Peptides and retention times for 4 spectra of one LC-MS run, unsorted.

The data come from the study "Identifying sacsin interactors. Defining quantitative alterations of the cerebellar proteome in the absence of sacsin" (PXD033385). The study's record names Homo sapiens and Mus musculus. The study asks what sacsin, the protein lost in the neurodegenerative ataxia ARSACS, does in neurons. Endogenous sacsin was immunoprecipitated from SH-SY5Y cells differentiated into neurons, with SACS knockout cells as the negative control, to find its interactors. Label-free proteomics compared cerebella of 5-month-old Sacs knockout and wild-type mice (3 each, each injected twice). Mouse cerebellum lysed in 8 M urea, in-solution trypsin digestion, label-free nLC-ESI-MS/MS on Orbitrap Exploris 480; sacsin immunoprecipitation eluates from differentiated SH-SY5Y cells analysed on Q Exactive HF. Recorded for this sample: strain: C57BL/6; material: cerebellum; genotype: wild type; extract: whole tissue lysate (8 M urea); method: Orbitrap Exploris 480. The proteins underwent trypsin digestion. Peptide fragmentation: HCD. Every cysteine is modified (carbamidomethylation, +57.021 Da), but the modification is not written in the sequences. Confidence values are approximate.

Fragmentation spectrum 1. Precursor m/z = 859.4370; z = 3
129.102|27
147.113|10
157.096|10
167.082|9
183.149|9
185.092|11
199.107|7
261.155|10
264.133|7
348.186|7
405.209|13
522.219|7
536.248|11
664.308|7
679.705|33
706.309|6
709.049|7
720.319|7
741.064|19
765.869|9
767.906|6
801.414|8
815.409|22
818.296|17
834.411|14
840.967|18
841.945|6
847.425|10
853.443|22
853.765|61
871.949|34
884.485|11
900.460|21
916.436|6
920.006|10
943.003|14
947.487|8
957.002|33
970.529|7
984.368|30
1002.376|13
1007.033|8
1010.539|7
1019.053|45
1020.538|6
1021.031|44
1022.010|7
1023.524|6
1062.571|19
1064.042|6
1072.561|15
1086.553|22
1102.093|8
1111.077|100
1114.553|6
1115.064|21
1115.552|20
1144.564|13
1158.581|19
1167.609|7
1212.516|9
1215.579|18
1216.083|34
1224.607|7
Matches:
- RGFSEEQLRQGQNVIGLQMGSNK 99%
Assignments: 129.10 (y1-H2O); 147.11 (y1); 261.16 (y2); 348.19 (y3); 405.21 (y4); 536.25 (y5); 664.31 (y6); 706.31 (b6); 765.87 (b13++); 815.41 (b14++); 834.41 (y8); 853.44 (parent-H2O+++); 853.77 (parent-NH3+++); 871.95 (b15++); 900.46 (b16++); 947.49 (y9); 957.00 (b17++); 1021.03 (b18++); 1086.55 (b19++); 1115.06 (b20++); 1158.58 (b21++)
Recorded at 43.9 min

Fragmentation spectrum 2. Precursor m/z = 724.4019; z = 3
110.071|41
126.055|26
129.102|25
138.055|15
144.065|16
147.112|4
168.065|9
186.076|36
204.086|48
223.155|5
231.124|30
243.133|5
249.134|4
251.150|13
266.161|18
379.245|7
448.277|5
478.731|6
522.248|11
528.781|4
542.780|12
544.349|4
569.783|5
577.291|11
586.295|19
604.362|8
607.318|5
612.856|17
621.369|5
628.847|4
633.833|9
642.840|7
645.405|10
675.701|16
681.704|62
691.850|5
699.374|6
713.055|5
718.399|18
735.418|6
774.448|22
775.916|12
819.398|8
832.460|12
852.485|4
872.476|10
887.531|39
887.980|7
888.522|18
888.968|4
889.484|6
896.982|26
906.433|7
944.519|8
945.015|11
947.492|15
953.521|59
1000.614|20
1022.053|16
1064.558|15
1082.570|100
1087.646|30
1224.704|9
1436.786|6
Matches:
- KHLEINPDHSIIETLRQK 99%
Assignments: 110.07 (imm. H); 129.10 (y1-H2O); 147.11 (y1); 223.16 (internal HL-CO); 243.13 (internal LE); 249.13 (b2-NH3); 251.15 (internal HL); 266.16 (b2); 379.25 (b3); 542.78 (b9++); 577.29 (b10-H2O++); 586.30 (b10++); 612.86 (y10++); 621.37 (b5); 633.83 (b11-H2O++); 642.84 (b11++); 645.41 (y5); 681.70 (y17+++); 699.37 (b12++); 718.40 (parent-H2O+++); 735.42 (b6); 774.45 (y6); 775.92 (y13++); 832.46 (b7); 887.53 (y7); 887.98 (y15-H2O++); 896.98 (y15++); 944.52 (y16-H2O++); 945.02 (y16-NH3++); 947.49 (b8); 953.52 (y16++); 1000.61 (y8); 1022.05 (y17++); 1087.65 (y9); 1224.70 (y10); 1436.79 (y12)
Recorded at 35.9 min

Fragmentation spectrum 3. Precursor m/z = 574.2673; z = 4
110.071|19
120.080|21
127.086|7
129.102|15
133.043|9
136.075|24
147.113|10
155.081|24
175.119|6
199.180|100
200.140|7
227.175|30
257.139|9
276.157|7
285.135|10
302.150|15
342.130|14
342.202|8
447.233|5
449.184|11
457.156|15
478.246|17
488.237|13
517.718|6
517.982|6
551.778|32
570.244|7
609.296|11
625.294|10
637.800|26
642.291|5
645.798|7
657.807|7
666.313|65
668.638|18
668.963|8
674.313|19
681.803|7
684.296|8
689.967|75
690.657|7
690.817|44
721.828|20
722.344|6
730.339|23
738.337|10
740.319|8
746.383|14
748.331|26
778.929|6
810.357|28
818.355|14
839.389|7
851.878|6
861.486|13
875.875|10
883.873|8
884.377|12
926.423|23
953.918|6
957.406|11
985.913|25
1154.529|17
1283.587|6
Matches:
- IIPGFM(+15.99)CQGGDFTRHNGTGGR 99%
Assignments: 110.07 (imm. H); 120.08 (imm. F); 127.09 (internal PG-CO); 133.04 (imm. C(cam)); 155.08 (internal PG); 175.12 (y1); 199.18 (a2); 227.18 (b2); 302.15 (internal PGF); 447.23 (y5); 449.18 (internal PGFM(+15.99)); 478.25 (y9++); 551.78 (y10++); 609.30 (y11++); 637.80 (y12++); 657.81 (y13-NH3++); 666.31 (y13++); 689.97 (y19+++); 721.83 (y14-NH3++); 730.34 (y14++); 810.36 (y15++); 851.88 (y16-CH4SO++); 883.87 (y16++); 884.38 (y16++ iso1); 953.92 (y18-CH4SO++); 957.41 (y17++); 985.91 (y18++)
Further peaks fit a co-eluting peptide: LLDPEDISVDHPDEK (3+, m/z 574.61): 147.11 (y1); 276.16 (y2); 342.20 (b3); 488.24 (y4); 625.29 (y5); 740.32 (y6); 839.39 (y7); 926.42 (y8); 1154.53 (y10)
Recorded at 41.5 min

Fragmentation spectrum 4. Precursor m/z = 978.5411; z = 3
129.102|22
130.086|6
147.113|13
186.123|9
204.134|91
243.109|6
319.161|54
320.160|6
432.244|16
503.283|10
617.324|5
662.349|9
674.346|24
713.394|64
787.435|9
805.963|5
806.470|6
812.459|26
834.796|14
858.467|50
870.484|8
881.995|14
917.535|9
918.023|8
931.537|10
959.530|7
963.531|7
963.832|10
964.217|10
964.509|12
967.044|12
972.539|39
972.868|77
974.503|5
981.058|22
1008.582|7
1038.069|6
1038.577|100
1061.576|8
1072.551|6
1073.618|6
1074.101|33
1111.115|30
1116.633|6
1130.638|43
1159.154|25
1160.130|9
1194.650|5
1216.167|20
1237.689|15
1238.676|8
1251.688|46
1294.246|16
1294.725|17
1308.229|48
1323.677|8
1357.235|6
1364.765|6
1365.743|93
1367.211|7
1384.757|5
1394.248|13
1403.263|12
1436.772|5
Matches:
- RTGAIVDVPVGEELLGRVVDALGNAIDGK 99%
Assignments: 129.10 (y1-H2O); 130.09 (y1-NH3); 147.11 (y1); 186.12 (y2-H2O); 204.13 (y2); 243.11 (internal GNA); 319.16 (y3); 432.24 (y4); 503.28 (y5); 617.32 (y6); 662.35 (b13++); 674.35 (y7); 713.39 (b7); 787.44 (y8); 805.96 (y16++); 806.47 (y16++ iso1); 812.46 (b8); 858.47 (y9); 870.48 (y17++); 882.00 (b17++); 931.54 (b18++); 972.54 (parent-H2O+++); 972.87 (parent-NH3+++); 981.06 (b19++); 1008.58 (b10); 1038.58 (b20++); 1061.58 (y21++); 1074.10 (b21++); 1111.12 (y22++); 1130.64 (b22++); 1159.15 (b23++); 1194.65 (b12); 1216.17 (b24++); 1251.69 (b25++); 1308.23 (b26++); 1323.68 (b13); 1357.24 (b27-NH3++); 1365.74 (b27++); 1384.76 (y14); 1394.25 (b28++); 1436.77 (b14)
Recorded at 74.0 min